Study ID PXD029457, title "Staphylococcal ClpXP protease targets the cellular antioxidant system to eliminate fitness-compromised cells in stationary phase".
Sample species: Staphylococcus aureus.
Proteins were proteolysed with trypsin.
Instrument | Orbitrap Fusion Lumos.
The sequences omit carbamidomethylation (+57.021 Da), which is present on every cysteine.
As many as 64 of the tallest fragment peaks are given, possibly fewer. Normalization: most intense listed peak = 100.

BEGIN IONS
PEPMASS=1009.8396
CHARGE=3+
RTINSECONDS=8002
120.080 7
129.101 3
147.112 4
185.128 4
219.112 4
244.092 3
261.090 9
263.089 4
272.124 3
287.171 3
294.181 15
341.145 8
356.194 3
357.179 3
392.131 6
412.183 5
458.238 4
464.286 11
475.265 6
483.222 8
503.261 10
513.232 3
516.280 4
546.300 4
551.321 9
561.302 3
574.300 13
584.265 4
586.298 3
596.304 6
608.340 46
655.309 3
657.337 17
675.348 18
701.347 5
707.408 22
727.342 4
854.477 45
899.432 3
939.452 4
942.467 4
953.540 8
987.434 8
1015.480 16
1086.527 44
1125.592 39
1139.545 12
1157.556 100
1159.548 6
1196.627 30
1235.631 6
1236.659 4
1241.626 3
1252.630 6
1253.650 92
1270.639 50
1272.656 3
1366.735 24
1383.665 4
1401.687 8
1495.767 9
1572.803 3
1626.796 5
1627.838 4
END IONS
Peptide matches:
1) FAAGGVATPQDAALMMELGADGVFVGSGIFK (prob. 99%)
Formula: C136H211N33O41S2
Mass error: +2.9 ppm
Share of listed intensity explained: 90%
Backbone bonds with an ion: 22 of 30
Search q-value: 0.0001
Protein: Pyridoxal 5'-phosphate synthase subunit PdxS (pdxS, P60797)
Residues: 211-241
Organism: Staphylococcus aureus
Measured neutral mass: 3026.497 Da
Cleavage: one end was not made by the enzyme
Stretches of unproven order: F1-A2, A3-V6, P9-D11, D21-G22, G28-I29
Explained peaks: y1 at 147.112; y2 at 294.181; y4 at 464.286; y5 at 551.321; y6 at 608.340; y7 at 707.408; y8 at 854.477; y9 at 953.540; y11 at 1125.592; y12 at 1196.627; y13 at 1253.650; y14 at 1366.735; y15 at 1495.767; y16 at 1626.796; b2 at 219.112; b6 at 503.261; b7 at 574.300; b8 at 675.348; b11 at 1015.480; b12 at 1086.527; b13 at 1157.556; b14 at 1270.639; b15 at 1401.687; y1-H2O at 129.101; y13-H2O at 1235.631; b8-H2O at 657.337; b13-H2O at 1139.545; b14-H2O at 1252.630; b15-H2O at 1383.665; a6 at 475.265; a7 at 546.300; int(AL) at 185.128; int(QD) at 244.092; int(ME) at 261.090; int(MM) at 263.089; int(DGV) at 272.124; int(PQD) at 341.145; int(LGAD) at 357.179; int(MME) at 392.131; int(PQDA) at 412.183; int(PQDAA) at 483.222; int(PQDAAL) at 596.304; immonium F at 120.080